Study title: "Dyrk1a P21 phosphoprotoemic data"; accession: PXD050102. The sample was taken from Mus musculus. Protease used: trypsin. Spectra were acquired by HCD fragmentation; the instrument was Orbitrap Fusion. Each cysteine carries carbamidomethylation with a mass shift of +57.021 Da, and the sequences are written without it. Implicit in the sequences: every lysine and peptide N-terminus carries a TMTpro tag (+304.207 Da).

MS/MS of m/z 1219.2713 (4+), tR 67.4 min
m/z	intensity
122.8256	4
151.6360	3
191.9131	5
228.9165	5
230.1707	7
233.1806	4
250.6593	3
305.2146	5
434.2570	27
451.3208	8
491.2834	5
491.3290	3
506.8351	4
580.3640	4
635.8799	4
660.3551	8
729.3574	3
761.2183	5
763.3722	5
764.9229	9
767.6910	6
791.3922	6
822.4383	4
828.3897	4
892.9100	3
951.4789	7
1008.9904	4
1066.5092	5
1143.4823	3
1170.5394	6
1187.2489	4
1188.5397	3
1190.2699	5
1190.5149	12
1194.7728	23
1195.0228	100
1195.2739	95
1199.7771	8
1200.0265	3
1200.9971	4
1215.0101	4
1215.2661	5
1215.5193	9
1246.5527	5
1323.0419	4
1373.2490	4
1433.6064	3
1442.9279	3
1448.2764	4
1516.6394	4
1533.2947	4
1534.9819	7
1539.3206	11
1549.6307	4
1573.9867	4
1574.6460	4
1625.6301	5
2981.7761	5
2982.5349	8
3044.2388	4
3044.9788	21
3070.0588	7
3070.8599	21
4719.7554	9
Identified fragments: y1 at 451.3208 | y2 at 580.3640 | y3++ at 506.8351 | y5++ at 635.8799 | y7++ at 764.9229 | y8++ at 822.4383 | y10++ at 951.4789 | y11++ at 1008.9904 | y12++ at 1066.5092 | y14++ at 1188.5397 | b1 at 434.2570 | b3 at 660.3551 | b4 at 791.3922 | b11-H3PO4++ at 763.3722 | b17-H3PO4++ at 1143.4823 | b18-H3PO4++ at 1200.9971 | b20-H3PO4++ at 1323.0419 | precursor-H3PO4++++ at 1194.7728 | precursor-NH3++++ at 1215.0101 | tag ion at 305.2146 | precursor-H3PO4++++ iso1 at 1195.0228 | precursor-H3PO4++++ iso2 at 1195.2739 | precursor-NH3++++ iso1 at 1215.2661 | precursor-NH3++++ iso2 at 1215.5193
Ranked matches: {"EPEMPGPREES[Phospho]EEEEEDDEDDDEEDEEEEKEK": "90%"}
Modifications: phosphorylation on S11
Molecular formula: C176[13C]21H301N40[15N]6O92PS
Matched intensity: 60%
From protein: Protein DEK (Dek, Q7TNV0)
Protein positions: 23-54
Protein's organism: Mus musculus
Precursor neutral mass: 4873.056 Da
Order not shown by the fragments: P2-E3, P5-D18, E19-D20